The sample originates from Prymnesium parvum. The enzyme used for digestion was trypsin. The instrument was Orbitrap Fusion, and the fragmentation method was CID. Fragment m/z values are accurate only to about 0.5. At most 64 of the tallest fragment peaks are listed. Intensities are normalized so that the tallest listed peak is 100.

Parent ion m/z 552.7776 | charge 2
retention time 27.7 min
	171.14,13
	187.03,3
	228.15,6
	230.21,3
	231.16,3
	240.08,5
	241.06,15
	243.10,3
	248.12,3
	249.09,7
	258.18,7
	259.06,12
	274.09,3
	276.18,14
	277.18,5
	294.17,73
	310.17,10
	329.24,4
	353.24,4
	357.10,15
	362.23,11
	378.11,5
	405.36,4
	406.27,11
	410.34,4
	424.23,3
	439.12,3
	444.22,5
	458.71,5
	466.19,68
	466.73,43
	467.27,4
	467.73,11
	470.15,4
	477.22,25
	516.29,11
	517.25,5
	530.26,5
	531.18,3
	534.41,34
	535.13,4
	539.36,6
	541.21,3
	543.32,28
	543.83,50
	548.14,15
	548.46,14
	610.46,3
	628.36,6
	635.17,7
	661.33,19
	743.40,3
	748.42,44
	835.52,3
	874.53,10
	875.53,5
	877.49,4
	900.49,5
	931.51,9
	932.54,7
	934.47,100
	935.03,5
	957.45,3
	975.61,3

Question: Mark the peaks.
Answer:
y(2)+ +TK 248.12
y(3)+ +N 362.23
y(4)+ +D 477.22
y(5)+ +A 548.46
y(6)+ +I 661.33
y(7)+ +S 748.42
y(8)+ +E 877.49
y(9)+ +G 934.47
b(2)+ +AV 171.14
b(3)+ +G 228.15
b(4)+ +E 357.10
b(5)+ +S 444.22
b(7)+ +IA 628.36
b(8)+ +D 743.40
y(2)-H2O+ 230.21
y(5)-H2O+ 530.26
b(6)-H2O+ 539.36
a(4)+ 329.24
precursor-H2O++ 543.83

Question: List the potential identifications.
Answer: AVGESIADNTK, 99%

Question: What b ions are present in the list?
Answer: b2, b3, b4, b5, b7 and b8.